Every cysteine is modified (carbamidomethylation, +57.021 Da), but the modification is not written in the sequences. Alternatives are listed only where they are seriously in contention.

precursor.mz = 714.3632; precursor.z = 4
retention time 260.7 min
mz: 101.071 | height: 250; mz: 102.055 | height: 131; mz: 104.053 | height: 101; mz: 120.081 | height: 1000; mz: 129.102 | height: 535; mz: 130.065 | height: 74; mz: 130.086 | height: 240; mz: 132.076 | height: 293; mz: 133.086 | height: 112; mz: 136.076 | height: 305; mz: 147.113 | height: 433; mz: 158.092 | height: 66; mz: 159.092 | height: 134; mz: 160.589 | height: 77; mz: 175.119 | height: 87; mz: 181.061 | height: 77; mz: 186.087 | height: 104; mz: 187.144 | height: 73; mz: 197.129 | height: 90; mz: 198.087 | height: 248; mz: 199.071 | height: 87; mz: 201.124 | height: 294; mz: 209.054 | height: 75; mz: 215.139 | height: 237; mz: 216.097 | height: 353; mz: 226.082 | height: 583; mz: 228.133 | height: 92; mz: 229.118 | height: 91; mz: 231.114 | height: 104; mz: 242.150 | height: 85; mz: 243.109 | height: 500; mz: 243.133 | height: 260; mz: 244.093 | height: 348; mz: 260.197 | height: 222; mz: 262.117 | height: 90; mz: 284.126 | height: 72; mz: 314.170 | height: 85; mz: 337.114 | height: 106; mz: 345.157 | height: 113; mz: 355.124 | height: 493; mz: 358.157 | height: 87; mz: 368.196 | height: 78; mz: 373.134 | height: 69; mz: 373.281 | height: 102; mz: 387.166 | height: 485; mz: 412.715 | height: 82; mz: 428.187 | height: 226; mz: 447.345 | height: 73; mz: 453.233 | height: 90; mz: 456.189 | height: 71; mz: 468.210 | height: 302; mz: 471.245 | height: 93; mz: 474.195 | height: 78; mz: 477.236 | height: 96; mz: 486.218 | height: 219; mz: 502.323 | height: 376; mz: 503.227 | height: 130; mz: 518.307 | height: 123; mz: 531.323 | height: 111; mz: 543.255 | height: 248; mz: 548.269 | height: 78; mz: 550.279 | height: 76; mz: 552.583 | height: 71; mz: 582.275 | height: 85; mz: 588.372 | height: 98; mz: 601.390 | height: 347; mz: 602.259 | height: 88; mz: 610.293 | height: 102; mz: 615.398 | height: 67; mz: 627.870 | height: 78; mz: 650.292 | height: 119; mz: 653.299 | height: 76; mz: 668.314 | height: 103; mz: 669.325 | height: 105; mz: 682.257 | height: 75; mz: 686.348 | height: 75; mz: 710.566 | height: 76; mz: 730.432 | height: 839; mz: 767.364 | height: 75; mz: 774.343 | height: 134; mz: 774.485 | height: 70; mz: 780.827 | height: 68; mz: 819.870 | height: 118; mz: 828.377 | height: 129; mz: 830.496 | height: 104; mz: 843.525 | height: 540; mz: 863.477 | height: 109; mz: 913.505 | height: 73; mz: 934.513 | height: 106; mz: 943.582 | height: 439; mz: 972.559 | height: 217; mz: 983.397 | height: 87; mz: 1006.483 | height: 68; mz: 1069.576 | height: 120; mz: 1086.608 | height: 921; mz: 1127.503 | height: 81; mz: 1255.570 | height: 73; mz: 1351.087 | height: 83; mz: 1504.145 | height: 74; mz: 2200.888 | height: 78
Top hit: NQNASLYKDCVFNTLNELEVELLK
Confidence: 99%
PTMs: only the fixed ones; Chemical formula: C125H200N32O42S; Mass error: +0.6 ppm; Matched intensity: 61%; Bonds covered: 12 of 23; Source protein: Protein FAM209B (FAM209B, Q5JX69); Observed mass: 2853.424 Da
Assignments:
m/z 101.071: immonium Q
m/z 102.055: immonium E
m/z 120.081: immonium F
m/z 129.102: y1-18
m/z 130.086: y1-17
m/z 136.076: immonium Y
m/z 147.113: y1
m/z 158.092: internal NA-28
m/z 186.087: internal NA
m/z 187.144: y3^2
m/z 197.129: internal TL-18
m/z 198.087: internal NT-18
m/z 201.124: internal SL
m/z 215.139: internal TL
m/z 216.097: internal NT
m/z 226.082: b2-17
m/z 228.133: internal LN
m/z 229.118: internal EV
m/z 243.109: b2
m/z 243.133: internal EL
m/z 244.093: internal NE
m/z 260.197: y2
m/z 262.117: internal FN
m/z 373.281: y3
m/z 428.187: b4
m/z 471.245: internal ELEV
m/z 486.218: internal NELE
m/z 502.323: y4
m/z 503.227: internal KDCV
m/z 601.390: y5
m/z 610.293: b6-18
m/z 730.432: y6
m/z 774.343: b7-17
m/z 819.870: b14-17^2
m/z 828.377: b14^2
m/z 843.525: y7
m/z 972.559: y8
m/z 1069.576: y9-17
m/z 1086.608: y9

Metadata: Sample origin: Homo sapiens. Part of the Human Proteome Project chromosome-centric effort to find missing proteins in ejaculated human spermatozoa. Sperm proteins were fractionated and analysed by shotgun LC-MS/MS, with candidate missing proteins validated by targeted LC-SRM and antibody-based methods. Conditions of this sample: material: ejaculated spermatozoa. Proteolysis was carried out with trypsin. Which fragmentation method? HCD.